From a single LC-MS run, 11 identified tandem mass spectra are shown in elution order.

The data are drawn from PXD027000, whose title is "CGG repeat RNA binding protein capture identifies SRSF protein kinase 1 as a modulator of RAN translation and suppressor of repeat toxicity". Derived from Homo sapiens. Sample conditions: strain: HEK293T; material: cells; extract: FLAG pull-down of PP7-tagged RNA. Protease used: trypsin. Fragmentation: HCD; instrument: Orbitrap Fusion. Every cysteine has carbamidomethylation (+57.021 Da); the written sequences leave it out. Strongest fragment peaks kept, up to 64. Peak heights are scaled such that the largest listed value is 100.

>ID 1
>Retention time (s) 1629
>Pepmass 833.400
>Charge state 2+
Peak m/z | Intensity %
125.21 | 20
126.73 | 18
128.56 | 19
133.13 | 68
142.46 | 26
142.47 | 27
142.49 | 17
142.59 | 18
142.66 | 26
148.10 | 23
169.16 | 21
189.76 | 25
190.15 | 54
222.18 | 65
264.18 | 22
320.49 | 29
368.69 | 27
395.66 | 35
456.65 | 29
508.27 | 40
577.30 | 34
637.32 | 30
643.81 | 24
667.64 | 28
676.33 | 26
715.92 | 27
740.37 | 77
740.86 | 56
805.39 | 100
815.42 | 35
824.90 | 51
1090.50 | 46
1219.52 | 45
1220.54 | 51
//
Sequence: ADAGK[Label:2H(4)]EGNNPAENGDAK[Label:2H(4)]
Confidence: 90%
Peaks accounted for:
222.18  y2
508.27  y5
637.32  y6
805.39  y8
1090.50  y11
676.33  y13^2+
740.37  y15^2+
133.13  y1-18
824.90  precursor-17^2+

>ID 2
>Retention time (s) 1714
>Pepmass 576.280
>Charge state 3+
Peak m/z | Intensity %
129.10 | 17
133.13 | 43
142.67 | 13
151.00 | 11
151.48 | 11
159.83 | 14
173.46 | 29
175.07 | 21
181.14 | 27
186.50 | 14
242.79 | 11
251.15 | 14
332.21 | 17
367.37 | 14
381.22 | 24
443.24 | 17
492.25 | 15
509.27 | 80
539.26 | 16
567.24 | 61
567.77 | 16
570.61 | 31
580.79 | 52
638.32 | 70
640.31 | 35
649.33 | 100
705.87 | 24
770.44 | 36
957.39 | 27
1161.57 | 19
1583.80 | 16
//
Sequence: DSNLHSSTDK[Label:2H(4)]EQAER[Label:13C(6)]
Confidence: 99%
Peaks accounted for:
181.14  y1
381.22  y3
509.27  y4
638.32  y5
770.44  y6
443.24  y7^2+
580.79  y10^2+
649.33  y11^2+
705.87  y12^2+
567.24  b5
957.39  b9
492.25  y4-17
640.31  y11-18^2+
175.07  a2
570.61  precursor-17^3+

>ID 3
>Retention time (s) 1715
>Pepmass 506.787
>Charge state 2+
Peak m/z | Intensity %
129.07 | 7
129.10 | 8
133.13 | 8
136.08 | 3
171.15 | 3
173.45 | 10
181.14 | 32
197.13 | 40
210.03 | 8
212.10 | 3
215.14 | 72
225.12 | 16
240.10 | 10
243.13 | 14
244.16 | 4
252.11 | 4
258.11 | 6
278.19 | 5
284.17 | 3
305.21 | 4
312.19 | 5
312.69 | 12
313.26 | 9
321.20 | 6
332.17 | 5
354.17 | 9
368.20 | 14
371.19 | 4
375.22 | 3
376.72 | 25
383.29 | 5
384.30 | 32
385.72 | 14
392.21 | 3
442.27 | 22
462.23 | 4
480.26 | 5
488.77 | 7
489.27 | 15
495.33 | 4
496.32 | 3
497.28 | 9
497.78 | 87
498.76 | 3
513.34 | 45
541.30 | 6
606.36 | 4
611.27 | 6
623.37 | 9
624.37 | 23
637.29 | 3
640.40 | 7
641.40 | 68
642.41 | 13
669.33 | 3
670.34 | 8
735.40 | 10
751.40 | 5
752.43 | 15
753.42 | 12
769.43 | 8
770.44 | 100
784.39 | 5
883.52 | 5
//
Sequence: ELEQEAK[Label:2H(4)]R[Label:13C(6)]
Confidence: 99%
Peaks accounted for:
181.14  y1
313.26  y2
384.30  y3
513.34  y4
641.40  y5
321.20  y5^2+
770.44  y6
385.72  y6^2+
883.52  y7
442.27  y7^2+
243.13  b2
495.33  y4-18
624.37  y5-17
312.19  y5-18^2+
312.69  y5-17^2+
752.43  y6-18
753.42  y6-17
376.72  y6-18^2+
225.12  b2-18
354.17  b3-18
611.27  b5-18
215.14  a2
497.78  precursor-18^2+
240.10  internal-EQ-18
258.11  internal-EQ
371.19  internal-LEQ

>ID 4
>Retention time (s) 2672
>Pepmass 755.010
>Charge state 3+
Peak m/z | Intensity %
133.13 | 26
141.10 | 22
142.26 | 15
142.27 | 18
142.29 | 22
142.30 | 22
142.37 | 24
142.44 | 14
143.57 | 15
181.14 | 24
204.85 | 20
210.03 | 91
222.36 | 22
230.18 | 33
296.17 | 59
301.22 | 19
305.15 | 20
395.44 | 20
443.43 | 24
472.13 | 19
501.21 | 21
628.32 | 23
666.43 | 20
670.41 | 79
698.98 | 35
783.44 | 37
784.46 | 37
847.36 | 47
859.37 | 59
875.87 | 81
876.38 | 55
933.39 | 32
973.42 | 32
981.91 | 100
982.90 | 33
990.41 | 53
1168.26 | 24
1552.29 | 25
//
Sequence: APK[Label:2H(4)]PDGPGGGPGGSHMGGNYGDDR[Label:13C(6)]
Confidence: 90%
Peaks accounted for:
181.14  y1
296.17  y2
859.37  y8
990.41  y9
847.36  y18^2+
875.87  y19^2+
933.39  y20^2+
981.91  y21^2+
698.98  y22^3+
301.22  b3
628.32  b15-18^2+
141.10  a2

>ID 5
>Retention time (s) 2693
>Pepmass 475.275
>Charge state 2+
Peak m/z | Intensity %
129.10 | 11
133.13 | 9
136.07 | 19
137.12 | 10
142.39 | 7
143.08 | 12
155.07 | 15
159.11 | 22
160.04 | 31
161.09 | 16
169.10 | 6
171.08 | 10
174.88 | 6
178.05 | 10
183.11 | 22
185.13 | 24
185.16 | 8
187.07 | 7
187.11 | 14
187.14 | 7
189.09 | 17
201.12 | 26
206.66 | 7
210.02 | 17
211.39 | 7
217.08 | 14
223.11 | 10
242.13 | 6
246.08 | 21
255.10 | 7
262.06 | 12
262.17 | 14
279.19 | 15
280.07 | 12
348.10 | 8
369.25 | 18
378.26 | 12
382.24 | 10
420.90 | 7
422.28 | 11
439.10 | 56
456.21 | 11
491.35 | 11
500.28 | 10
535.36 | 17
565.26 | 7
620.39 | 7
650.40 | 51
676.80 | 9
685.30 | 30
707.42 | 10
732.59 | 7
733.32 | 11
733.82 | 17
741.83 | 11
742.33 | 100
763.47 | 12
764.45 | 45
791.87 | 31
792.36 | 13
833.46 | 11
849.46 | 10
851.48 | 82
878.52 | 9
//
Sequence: ADIDLTK[Label:13C(6)15N(2)]R[Label:13C(6)15N(4)]
Confidence: 85%
Peaks accounted for:
185.13  y1
422.28  y3
535.36  y4
650.40  y5
763.47  y6
382.24  y6^2+
878.52  y7
187.07  b2

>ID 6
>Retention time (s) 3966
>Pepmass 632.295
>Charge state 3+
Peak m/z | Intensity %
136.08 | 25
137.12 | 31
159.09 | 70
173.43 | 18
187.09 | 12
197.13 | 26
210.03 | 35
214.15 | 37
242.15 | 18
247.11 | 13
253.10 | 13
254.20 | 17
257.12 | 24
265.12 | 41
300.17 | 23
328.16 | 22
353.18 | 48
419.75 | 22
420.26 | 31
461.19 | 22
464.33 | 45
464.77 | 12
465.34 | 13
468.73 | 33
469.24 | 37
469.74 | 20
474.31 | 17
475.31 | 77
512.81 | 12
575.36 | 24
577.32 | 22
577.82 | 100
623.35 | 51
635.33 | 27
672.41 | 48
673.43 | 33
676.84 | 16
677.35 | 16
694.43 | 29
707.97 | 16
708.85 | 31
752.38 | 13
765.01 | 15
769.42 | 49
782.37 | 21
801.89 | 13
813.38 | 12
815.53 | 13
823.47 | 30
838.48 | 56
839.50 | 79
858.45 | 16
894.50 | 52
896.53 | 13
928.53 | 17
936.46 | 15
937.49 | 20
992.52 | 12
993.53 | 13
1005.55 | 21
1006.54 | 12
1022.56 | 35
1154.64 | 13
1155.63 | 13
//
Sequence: EYWM[Oxidation]DPEGEMK[Label:13C(6)15N(2)]PGR[Label:13C(6)15N(4)]K[Label:13C(6)15N(2)]
Confidence: 85%
Peaks accounted for:
475.31  y4
928.53  y8
464.77  y8^2+
1154.64  y10
577.82  y10^2+
635.33  y11^2+
708.85  y12^2+
801.89  y13^2+
137.12  y1-18
461.19  b3-18
265.12  a2
136.08  immonium Y
159.09  immonium W

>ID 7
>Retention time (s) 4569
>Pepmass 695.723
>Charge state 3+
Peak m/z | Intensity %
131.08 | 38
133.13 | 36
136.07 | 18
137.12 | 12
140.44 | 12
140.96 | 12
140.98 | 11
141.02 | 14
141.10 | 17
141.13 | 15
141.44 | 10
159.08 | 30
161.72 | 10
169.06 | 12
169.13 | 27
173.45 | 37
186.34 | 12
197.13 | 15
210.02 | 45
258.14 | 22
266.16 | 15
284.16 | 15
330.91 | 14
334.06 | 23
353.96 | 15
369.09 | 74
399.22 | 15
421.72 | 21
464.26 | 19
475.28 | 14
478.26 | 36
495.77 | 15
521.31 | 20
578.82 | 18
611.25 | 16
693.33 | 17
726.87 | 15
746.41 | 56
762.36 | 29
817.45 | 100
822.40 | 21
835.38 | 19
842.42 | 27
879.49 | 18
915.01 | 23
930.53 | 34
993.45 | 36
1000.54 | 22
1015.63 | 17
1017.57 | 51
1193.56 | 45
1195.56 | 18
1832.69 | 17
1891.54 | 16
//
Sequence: SAVADK[Label:2H(4)]HELLSLASSNHLGK[Label:2H(4)]
Confidence: 90%
Peaks accounted for:
746.41  y7
817.45  y8
930.53  y9
1017.57  y10
159.08  b2
258.14  b3
842.42  b8
421.72  b8^2+
478.26  b9^2+
133.13  y1-18
1000.54  y10-17
131.08  a2

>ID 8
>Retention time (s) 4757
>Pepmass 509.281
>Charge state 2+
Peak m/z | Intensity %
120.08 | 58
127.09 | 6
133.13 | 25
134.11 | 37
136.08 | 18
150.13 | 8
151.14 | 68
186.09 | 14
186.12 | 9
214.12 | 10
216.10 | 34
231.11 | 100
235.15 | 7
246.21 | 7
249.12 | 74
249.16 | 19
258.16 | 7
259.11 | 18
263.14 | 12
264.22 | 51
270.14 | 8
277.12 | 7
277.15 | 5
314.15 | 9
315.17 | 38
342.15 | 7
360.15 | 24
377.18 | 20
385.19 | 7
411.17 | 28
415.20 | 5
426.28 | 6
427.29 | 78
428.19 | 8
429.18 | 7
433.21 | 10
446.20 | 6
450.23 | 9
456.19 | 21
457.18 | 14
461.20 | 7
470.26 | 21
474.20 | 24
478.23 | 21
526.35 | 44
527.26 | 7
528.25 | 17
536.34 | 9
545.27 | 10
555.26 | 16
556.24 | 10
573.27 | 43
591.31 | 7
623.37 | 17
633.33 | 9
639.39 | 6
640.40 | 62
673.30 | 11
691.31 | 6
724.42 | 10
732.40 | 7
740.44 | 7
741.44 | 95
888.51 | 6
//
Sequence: EFTNVYIK[Label:2H(4)]
Confidence: 99%
Peaks accounted for:
151.14  y1
264.22  y2
427.29  y3
526.35  y4
640.40  y5
741.44  y6
888.51  y7
277.12  b2
133.13  y1-18
134.11  y1-17
246.21  y2-18
623.37  y5-17
724.42  y6-17
259.11  b2-18
360.15  b3-18
474.20  b4-18
573.27  b5-18
249.12  a2
186.12  internal-NV-28
214.12  internal-NV
216.10  internal-TN
235.15  internal-VY-28
249.16  internal-YI-28
263.14  internal-VY
277.15  internal-YI
315.17  internal-TNV
377.18  internal-NVY
478.23  internal-TNVY
120.08  immonium F
136.08  immonium Y

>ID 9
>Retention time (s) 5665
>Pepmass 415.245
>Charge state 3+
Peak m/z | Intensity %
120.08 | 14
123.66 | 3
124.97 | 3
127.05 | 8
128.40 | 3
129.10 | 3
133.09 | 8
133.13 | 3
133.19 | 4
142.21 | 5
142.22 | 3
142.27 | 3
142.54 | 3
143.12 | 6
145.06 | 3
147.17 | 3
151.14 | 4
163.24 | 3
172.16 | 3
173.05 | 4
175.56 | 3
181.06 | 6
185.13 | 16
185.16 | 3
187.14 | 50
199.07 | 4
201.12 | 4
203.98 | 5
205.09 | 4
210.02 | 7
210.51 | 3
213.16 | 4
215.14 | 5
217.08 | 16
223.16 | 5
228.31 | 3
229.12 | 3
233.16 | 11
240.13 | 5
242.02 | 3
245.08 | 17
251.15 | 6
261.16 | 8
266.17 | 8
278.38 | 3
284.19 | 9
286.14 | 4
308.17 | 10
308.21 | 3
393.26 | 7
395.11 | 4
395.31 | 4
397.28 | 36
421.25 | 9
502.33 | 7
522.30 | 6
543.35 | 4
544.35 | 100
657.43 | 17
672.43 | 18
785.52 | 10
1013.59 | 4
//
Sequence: TLDELGIHLTK[Label:2H(4)]
Confidence: 85%
Peaks accounted for:
151.14  y1
308.21  y5^2+
672.43  y6
785.52  y7
393.26  y7^2+
215.14  b2
133.13  y1-18
187.14  a2

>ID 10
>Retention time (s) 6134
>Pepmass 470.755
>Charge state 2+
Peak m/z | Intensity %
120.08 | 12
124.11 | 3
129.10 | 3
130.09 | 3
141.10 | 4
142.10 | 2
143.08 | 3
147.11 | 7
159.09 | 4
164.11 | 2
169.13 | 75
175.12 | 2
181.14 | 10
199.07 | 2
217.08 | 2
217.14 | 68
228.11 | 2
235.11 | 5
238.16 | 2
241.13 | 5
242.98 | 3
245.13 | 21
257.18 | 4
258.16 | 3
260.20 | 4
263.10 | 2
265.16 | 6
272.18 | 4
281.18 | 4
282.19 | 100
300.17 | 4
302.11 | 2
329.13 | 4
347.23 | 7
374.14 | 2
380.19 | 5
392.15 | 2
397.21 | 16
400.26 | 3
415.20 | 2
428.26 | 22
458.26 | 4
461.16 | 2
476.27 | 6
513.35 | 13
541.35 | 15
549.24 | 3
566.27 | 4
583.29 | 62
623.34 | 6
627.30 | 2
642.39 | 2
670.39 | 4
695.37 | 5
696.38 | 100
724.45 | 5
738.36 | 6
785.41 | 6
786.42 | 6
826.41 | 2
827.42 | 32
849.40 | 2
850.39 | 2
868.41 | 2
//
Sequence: LMIWDTR[Label:13C(6)]
Confidence: 95%
Peaks accounted for:
181.14  y1
282.19  y2
397.21  y3
583.29  y4
696.38  y5
827.42  y6
245.13  b2
164.11  y1-17
265.16  y2-17
380.19  y3-17
566.27  y4-17
217.14  a2
199.07  internal-DT-18
217.08  internal-DT
272.18  internal-IW-28
300.17  internal-IW
302.11  internal-WD
415.20  internal-IWD
159.09  immonium W

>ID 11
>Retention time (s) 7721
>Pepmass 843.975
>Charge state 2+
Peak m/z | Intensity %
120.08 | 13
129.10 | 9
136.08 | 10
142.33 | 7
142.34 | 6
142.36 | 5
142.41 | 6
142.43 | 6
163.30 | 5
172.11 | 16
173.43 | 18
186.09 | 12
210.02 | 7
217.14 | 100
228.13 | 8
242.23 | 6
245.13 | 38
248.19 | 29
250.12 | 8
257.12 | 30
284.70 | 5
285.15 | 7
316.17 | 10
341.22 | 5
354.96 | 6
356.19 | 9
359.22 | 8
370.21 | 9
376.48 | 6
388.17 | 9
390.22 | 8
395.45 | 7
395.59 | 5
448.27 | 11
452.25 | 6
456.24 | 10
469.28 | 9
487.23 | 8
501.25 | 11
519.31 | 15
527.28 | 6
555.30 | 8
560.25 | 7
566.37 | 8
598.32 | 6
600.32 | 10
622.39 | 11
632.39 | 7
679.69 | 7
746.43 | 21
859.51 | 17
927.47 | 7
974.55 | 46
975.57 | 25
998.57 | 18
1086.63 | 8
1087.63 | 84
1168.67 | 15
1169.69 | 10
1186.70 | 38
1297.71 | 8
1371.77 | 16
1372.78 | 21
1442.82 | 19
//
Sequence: MIAGQVLDINLAAEPK[Label:2H(4)]
Confidence: 99%
Peaks accounted for:
248.19  y2
448.27  y4
519.31  y5
632.39  y6
746.43  y7
859.51  y8
974.55  y9
1087.63  y10
1186.70  y11
1371.77  y13
1442.82  y14
245.13  b2
316.17  b3
501.25  b5
600.32  b6
359.22  y3-18
1168.67  y11-18
1297.71  y12-17
217.14  a2
186.09  internal-GQ
228.13  internal-QV
257.12  internal-AGQ
285.15  internal-GQV
341.22  internal-QVL
356.19  internal-AGQV
370.21  internal-IAGQ
1372.78  y13 iso1